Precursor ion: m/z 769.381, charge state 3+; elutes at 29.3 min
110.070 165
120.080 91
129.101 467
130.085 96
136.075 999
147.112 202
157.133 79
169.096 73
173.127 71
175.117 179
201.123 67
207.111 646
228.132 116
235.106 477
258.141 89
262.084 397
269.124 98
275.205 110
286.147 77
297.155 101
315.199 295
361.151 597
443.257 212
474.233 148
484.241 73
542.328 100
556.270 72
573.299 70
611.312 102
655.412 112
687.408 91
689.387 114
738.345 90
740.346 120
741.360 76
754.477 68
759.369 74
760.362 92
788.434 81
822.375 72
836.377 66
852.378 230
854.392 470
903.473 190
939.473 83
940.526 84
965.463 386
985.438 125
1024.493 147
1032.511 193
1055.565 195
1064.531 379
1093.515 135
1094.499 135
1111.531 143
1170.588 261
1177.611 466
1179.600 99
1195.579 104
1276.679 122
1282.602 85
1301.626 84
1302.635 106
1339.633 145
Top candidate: ERPIDENLGSYEDVDEAVKK, 99%
Elemental formula: C98H156N26O38
Ion assignments: y1-H2O at 129.10, y1-NH3 at 130.09, Imm-Y at 136.08, y1 at 147.11, internal-LGS at 258.14, b2-NH3 at 269.12, y2 at 275.21, b2 at 286.15, b5-H2O++ at 297.16, b8++ at 484.24, b10++ at 556.27, b5 at 611.31, y6 at 689.39, b6 at 740.35, y7 at 788.43, b7-H2O at 836.38, b7 at 854.39, y8 at 903.47, b9 at 1024.49, y9 at 1032.51, b10-H2O at 1093.52, b10-NH3 at 1094.50, b10 at 1111.53, y10 at 1195.58, y11 at 1282.60, y12 at 1339.63

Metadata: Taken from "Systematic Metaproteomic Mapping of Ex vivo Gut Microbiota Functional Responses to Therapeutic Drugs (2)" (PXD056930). Conditions of this sample: organism: human gut metagenome; material: feces (ex vivo cultured gut microbiota). For digestion, trypsin was used. Instrument: Orbitrap Exploris 480, HCD.